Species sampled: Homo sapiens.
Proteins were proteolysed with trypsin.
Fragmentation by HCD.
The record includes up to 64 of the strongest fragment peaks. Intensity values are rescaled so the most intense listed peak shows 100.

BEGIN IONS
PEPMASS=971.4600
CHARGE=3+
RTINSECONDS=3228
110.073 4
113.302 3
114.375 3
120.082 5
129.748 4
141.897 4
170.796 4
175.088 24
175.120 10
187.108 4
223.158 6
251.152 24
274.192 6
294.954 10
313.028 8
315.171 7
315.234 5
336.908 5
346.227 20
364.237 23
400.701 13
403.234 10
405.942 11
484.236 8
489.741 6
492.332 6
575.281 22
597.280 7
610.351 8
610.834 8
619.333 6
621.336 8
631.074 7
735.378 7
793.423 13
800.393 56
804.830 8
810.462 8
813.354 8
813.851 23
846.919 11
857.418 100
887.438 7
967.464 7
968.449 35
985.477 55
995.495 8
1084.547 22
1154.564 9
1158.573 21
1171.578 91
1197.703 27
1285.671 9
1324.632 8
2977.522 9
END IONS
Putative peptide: HLLK[Acetyl]DDAWFC[Carbamidomethyl]NWISVQGPGAGDEVR
Conf.: fairly high, 85%
Other possibilities: something else - very low, 15%
Mods: acetylation on K4 and carbamidomethylation on C10
Chemical formula: C130H190N36O39S
Calculated mass: 2911.3712 Da
Precursor mass error: -4.5 ppm
Backbone bonds with an ion: 11 of 24
Taxon: Homo sapiens
Stretches of unproven order: H1-L2, K4-I13, P18-A20, G21-D22
Annotated peaks: {"immonium H": 110.073, "immonium F": 120.082, "y1": 175.120, "SV internal": 187.108, "a2": 223.158, "b2": 251.152, "y2": 274.192, "SVQ internal": 315.171, "b3-H2O": 346.227, "b3": 364.237, "y8++": 400.701, "y3": 403.234, "y10-H2O++": 484.236, "y5": 575.281, "y8": 800.393, "y9": 857.418, "y10-H2O": 967.464, "y10-NH3": 968.449, "y10": 985.477, "y11": 1084.547, "y12": 1171.578}